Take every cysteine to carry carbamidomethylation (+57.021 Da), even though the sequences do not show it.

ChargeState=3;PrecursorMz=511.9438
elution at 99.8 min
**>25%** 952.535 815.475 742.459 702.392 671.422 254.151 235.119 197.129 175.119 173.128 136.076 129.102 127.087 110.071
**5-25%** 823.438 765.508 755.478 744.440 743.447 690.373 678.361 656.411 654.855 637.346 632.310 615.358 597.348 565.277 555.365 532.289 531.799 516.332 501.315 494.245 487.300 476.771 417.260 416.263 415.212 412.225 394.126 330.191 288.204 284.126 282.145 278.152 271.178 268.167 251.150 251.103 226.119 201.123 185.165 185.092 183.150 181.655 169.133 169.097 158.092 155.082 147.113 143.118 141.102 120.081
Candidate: GPADLQHLSQAQLR (confidence 99%)
Modified residues: none
Calculated monoisotopic mass: 1532.8059 Da
Precursor mass error: +2.4 ppm
Share of listed intensity explained: 51%
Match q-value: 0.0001
Measured neutral mass: 1532.810 Da
Residues the ladder does not order: G1-P2, L5-Q6
Peak annotations: 110.071 imm H | 127.087 a2 | 141.102 PA-CO internal | 155.082 b2 | 158.092 y1-NH3 | 169.097 PA internal | 173.128 LS-CO internal | 175.119 y1 | 201.123 LS internal | 226.119 b3 | 251.150 HL internal | 271.178 y2-NH3 | 284.126 PAD internal | 288.204 y2 | 416.263 y3 | 476.771 y8 2+ | 487.300 y4 | 531.799 y9-H2O 2+ | 532.289 y9-NH3 2+ | 597.348 y10 2+ | 615.358 y5 | 654.855 y11 2+ | 690.373 y12 2+ | 702.392 y6 | 815.475 y7 | 952.535 y8

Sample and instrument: The sample was prepared from Mycobacterium tuberculosis H37Rv. The digestion used trypsin. The instrument in this experiment was Orbitrap Eclipse.